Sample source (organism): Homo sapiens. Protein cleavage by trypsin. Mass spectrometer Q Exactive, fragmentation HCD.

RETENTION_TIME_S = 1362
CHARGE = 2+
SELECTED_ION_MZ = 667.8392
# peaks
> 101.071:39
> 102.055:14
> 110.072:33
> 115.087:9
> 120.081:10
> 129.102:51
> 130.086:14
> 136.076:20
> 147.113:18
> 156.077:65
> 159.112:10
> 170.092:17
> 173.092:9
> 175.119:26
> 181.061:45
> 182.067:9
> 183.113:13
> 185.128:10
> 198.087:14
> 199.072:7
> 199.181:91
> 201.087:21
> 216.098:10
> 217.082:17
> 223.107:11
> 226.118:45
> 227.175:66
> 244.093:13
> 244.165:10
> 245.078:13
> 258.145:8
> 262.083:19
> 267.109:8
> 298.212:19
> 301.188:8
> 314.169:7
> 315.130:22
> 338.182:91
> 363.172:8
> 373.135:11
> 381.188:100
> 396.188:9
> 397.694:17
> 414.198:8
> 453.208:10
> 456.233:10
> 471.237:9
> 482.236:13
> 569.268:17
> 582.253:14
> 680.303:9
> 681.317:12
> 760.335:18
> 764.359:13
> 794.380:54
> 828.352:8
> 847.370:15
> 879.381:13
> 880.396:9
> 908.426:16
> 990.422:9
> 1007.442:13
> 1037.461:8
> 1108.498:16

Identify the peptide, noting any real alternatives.
LLAENPQSTPQH (confident, 99%)

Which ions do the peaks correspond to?
381.188 y3, 199.181 a2, 227.175 b2, 156.077 y1, 794.380 y7, 101.071 Imm-Q, 110.072 Imm-H, 315.130 int AEN, 298.212 b3, 397.694 y7^2+, 569.268 y5, 908.426 y8, 1108.498 y10, 102.055 Imm-E, 482.236 y4, 680.303 y6-NH3, 267.109 y2-NH3, 414.198 int PQST, 1037.461 y9, 314.169 int LAE